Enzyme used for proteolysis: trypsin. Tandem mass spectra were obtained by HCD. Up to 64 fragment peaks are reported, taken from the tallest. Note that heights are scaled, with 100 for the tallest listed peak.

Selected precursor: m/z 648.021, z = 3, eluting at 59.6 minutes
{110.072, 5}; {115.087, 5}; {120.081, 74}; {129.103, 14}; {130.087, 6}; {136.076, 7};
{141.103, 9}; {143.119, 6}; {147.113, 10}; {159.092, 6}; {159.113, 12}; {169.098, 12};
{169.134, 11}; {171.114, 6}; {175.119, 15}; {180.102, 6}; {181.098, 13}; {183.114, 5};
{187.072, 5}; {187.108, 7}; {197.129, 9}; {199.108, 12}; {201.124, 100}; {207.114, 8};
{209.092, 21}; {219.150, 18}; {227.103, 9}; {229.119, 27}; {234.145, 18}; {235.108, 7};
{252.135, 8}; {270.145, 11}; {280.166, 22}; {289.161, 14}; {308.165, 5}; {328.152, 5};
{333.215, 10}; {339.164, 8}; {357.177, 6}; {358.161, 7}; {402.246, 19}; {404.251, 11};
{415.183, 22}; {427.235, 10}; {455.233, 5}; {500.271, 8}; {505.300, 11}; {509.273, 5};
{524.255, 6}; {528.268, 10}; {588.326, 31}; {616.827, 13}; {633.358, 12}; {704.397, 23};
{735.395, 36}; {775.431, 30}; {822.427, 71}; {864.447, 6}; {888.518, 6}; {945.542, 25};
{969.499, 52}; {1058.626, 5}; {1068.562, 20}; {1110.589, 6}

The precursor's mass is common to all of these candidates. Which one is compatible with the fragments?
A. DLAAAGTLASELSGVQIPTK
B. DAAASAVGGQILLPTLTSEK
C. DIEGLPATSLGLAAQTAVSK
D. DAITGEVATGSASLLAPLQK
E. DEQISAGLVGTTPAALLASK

C (DIEGLPATSLGLAAQTAVSK).

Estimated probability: 0.99
Fragment annotation:
* 129.10 = y1-H2O
* 130.09 = y1-NH3
* 147.11 = y1
* 201.12 = a2
* 229.12 = b2
* 234.15 = y2
* 252.14 = int(PAT-H2O)
* 270.15 = int(PAT)
* 333.22 = y3
* 357.18 = int(PATS)
* 358.16 = b3
* 404.25 = y4
* 415.18 = b4
* 500.27 = a5
* 505.30 = y5
* 528.27 = b5
* 633.36 = y6
* 704.40 = y7
* 775.43 = y8
* 888.52 = y9
* 945.54 = y10
* 1058.63 = y11
Looks chimeric with: EPVFSFWLNR/2 at m/z 647.83, with y1 175.12, b2 227.10, y2 289.16, y3 402.25, y4 588.33, y5 735.40, y6 822.43, y7 969.50, y8 1068.56